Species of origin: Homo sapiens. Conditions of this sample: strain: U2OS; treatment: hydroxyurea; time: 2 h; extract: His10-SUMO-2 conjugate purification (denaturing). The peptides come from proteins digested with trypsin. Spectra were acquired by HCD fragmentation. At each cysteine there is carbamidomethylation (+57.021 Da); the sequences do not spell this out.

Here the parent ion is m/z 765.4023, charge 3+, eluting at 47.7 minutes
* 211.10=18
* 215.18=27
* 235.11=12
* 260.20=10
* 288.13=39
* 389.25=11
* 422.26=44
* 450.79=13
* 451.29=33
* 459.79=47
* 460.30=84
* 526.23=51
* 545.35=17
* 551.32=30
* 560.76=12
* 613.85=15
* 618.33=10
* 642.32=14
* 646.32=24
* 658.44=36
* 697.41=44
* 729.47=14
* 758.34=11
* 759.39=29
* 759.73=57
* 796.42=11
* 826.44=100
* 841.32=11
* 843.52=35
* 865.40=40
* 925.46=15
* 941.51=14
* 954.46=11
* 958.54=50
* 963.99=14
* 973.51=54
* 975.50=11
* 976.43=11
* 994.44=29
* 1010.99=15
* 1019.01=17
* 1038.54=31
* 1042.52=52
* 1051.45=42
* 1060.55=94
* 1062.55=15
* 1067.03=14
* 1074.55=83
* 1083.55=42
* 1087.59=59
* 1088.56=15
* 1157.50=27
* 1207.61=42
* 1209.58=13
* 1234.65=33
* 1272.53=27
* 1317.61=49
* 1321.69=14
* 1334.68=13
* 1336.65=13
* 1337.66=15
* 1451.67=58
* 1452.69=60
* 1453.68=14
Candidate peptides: {"AIIRENEFSFEDNAIRGGKK": "99%"}
PTMs: none
Chemical formula: C100H160N30O32
Calculated monoisotopic mass: 2293.1815 Da
Bond coverage: 12 of 19
Protein match: Chromodomain-helicase-DNA-binding protein 4 (CHD4, Q14839)
Position in protein: 814-833
Protein's organism: Homo sapiens
Interpreted peaks:
* 211.10=18 = n/a
* 215.18=27 = n/a
* 235.11=12 = int. FS
* 260.20=10 = n/a
* 288.13=39 = n/a
* 389.25=11 = y4
* 422.26=44 = y8++
* 450.79=13 = n/a
* 451.29=33 = n/a
* 459.79=47 = n/a
* 460.30=84 = n/a
* 526.23=51 = n/a
* 545.35=17 = y5
* 551.32=30 = n/a
* 560.76=12 = n/a
* 613.85=15 = n/a
* 618.33=10 = n/a
* 642.32=14 = n/a
* 646.32=24 = n/a
* 658.44=36 = y6
* 697.41=44 = b6
* 729.47=14 = y7
* 758.34=11 = n/a
* 759.39=29 = parent-H2O+++
* 759.73=57 = parent-NH3+++
* 796.42=11 = n/a
* 826.44=100 = b7
* 841.32=11 = n/a
* 843.52=35 = y8
* 865.40=40 = n/a
* 925.46=15 = n/a
* 941.51=14 = y9-NH3
* 954.46=11 = n/a
* 958.54=50 = y9
* 963.99=14 = n/a
* 973.51=54 = b8
* 975.50=11 = n/a
* 976.43=11 = n/a
* 994.44=29 = n/a
* 1010.99=15 = n/a
* 1019.01=17 = n/a
* 1038.54=31 = n/a
* 1042.52=52 = b9-H2O
* 1051.45=42 = n/a
* 1060.55=94 = b9
* 1062.55=15 = n/a
* 1067.03=14 = n/a
* 1074.55=83 = b19++
* 1083.55=42 = n/a
* 1087.59=59 = y10
* 1088.56=15 = n/a
* 1157.50=27 = n/a
* 1207.61=42 = b10
* 1209.58=13 = n/a
* 1234.65=33 = y11
* 1272.53=27 = n/a
* 1317.61=49 = n/a
* 1321.69=14 = y12
* 1334.68=13 = n/a
* 1336.65=13 = b11
* 1337.66=15 = b11 iso1
* 1451.67=58 = b12
* 1452.69=60 = n/a
* 1453.68=14 = n/a